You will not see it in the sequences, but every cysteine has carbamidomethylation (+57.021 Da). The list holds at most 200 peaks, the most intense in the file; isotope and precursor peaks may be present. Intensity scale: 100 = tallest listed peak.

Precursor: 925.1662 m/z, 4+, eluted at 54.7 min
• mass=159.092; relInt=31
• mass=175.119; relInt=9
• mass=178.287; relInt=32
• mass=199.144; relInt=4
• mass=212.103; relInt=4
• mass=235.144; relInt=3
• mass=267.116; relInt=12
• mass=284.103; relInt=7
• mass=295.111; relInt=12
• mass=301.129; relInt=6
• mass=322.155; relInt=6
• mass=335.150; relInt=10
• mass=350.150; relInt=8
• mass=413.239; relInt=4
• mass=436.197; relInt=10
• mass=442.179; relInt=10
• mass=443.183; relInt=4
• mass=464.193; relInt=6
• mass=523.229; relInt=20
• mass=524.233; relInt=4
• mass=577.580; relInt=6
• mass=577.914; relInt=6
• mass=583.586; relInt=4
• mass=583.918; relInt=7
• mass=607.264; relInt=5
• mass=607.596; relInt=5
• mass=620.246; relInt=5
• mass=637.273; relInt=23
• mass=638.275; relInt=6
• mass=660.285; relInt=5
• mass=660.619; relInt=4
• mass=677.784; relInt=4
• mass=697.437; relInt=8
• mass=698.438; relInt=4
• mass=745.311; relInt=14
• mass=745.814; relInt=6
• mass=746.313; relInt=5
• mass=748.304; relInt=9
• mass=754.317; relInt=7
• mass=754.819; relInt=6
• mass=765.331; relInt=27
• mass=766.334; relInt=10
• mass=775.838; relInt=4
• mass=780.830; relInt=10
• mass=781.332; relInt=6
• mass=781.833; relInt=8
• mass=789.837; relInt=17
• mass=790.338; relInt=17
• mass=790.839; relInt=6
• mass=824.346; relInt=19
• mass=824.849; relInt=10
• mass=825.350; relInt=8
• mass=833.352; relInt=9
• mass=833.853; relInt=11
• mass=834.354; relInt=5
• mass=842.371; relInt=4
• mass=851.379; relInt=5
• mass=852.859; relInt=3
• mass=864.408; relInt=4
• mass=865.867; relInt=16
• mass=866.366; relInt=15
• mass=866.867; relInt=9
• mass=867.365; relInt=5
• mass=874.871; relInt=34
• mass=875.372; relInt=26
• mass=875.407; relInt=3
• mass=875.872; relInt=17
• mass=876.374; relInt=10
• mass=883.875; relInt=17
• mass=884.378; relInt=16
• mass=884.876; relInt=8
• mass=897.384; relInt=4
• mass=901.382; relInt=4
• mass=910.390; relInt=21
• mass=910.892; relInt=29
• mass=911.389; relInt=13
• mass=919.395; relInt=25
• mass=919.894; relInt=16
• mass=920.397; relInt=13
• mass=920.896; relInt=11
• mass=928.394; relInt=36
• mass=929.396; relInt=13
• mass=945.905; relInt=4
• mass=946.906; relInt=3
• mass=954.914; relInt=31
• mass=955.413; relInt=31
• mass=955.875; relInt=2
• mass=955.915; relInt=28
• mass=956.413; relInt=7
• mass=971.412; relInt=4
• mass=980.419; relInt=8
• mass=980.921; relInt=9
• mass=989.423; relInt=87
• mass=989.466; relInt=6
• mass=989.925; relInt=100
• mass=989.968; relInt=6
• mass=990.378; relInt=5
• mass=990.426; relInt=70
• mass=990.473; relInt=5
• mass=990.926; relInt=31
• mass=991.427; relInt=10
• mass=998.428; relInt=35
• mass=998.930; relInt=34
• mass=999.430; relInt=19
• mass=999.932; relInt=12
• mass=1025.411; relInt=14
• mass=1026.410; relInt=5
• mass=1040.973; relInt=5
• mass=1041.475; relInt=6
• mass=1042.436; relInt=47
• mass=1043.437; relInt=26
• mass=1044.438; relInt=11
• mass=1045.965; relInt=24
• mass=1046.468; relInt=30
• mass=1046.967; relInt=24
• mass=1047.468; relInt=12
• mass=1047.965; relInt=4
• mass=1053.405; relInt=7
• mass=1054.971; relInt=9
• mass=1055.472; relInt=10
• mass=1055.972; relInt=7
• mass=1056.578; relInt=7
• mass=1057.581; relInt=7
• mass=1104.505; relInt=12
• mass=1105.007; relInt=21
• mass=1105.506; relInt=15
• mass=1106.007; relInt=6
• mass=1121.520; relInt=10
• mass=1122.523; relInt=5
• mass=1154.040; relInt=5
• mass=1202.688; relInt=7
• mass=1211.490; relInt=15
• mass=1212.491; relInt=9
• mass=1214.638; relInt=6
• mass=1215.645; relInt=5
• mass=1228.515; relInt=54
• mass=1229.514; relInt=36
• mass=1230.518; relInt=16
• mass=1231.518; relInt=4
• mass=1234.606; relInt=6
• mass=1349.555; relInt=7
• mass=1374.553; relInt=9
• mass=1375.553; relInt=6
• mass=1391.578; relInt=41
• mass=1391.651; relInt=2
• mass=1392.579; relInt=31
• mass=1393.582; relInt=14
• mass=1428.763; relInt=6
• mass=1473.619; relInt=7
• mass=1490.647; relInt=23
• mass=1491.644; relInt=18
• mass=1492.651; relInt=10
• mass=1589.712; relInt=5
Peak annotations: 159.09: imm W; 175.12: y1; 199.14: internal VV; 267.12: a2; 295.11: b2; 301.13: internal WN; 322.16: internal YW-CO; 335.15: y2; 350.15: internal YW; 436.20: y3; 442.18: b3; 443.18: b3 isotope; 464.19: internal YWN; 523.23: y4; 524.23: y4 isotope; 620.25: y5-NH3; 637.27: y5; 638.28: y5 isotope; 745.31: b13-H2O++; 745.81: b13-H2O++ isotope; 746.31: b13-H2O++ 2nd isotope; 748.30: y6-NH3; 754.32: b13++; 754.82: b13++ isotope; 765.33: y6; 766.33: y6 isotope; 780.83: b14-H2O++; 781.33: b14-H2O++ isotope; 781.83: b14-H2O++ 2nd isotope; 789.84: b14++; 790.34: b14++ isotope; 790.84: b14++ 2nd isotope; 824.35: b15-H2O++; 824.85: b15-H2O++ isotope; 825.35: b15-H2O++ 2nd isotope; 833.35: b15++; 833.85: b15++ isotope; 834.35: b15++ 2nd isotope; 864.41: b7; 874.87: b16-H2O++; 875.37: b16-H2O++ isotope; 875.87: b16-H2O++ 2nd isotope; 876.37: b16-H2O++ 3rd isotope; 883.88: b16++; 884.38: b16++ isotope; 884.88: b16++ 2nd isotope; 910.39: y7-H2O; 911.39: y7-H2O isotope; 919.40: b17++; 919.89: b17++ isotope; 920.40: b17++ 2nd isotope; 920.90: b17++ 3rd isotope; 928.39: y7; 929.40: y7 isotope; 945.91: b18-H2O++; 954.91: b18++; 955.41: b18++ isotope; 955.92: b18++ 2nd isotope; 956.41: b18++ 3rd isotope; 989.42: b19-H2O++; 989.93: b19-H2O++ isotope; 990.43: b19-H2O++ 2nd isotope; 990.93: b19-H2O++ 3rd isotope; 998.43: b19++; 998.93: b19++ isotope; 999.43: b19++ 2nd isotope; 999.93: b19++ 3rd isotope; 1025.41: y8-NH3; 1026.41: y8-NH3 isotope; 1042.44: y8; 1043.44: y8 isotope; 1044.44: y8 2nd isotope; 1045.97: b20-H2O++; 1046.47: b20-H2O++ isotope; 1046.97: b20-H2O++ 2nd isotope; 1047.47: b20-H2O++ 3rd isotope; 1054.97: b20++; 1055.47: b20++ isotope; 1055.97: b20++ 2nd isotope; 1104.51: b21++; 1105.01: b21++ isotope; 1105.51: b21++ 2nd isotope; 1106.01: b21++ 3rd isotope; 1154.04: b22++; 1211.49: y9-NH3; 1212.49: y9-NH3 isotope; 1228.52: y9; 1229.51: y9 isotope; 1230.52: y9 2nd isotope; 1231.52: y9 3rd isotope; 1349.56: b11; 1374.55: y10-NH3; 1375.55: y10-NH3 isotope; 1391.58: y10; 1392.58: y10 isotope; 1393.58: y10 2nd isotope; 1473.62: y11-NH3; 1490.65: y11; 1491.64: y11 isotope; 1492.65: y11 2nd isotope; 1589.71: y12
ID: MYFLTAHHCGMGTASTAASIVVYWNYQNSTCR
Certainty: firm
Modifications: only the fixed ones | Elemental formula: C161H237N45O48S4 | Monoisotopic mass: 3696.6370 Da | Bonds covered: 23 of 31 | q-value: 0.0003 | Protein: Protease 1 (P15636) | Protein positions: 255-286 | Taxon: Achromobacter lyticus | Precursor neutral mass: 3696.636 Da

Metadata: The sample was taken from Escherichia coli. Sample details: run type: fraction series; strain: K12; material: affinity pull-down eluate from cell lysate; genotype: SPA-tagged yacL; treatment: anti-FLAG pull-down, bait YacL; extract: sulfo-SDA crosslinked tryptic peptides, peptide size exclusion fraction; fraction: SEC fraction 07. Peptides were produced with trypsin as the protease. Acquisition instrument: Orbitrap Fusion Lumos.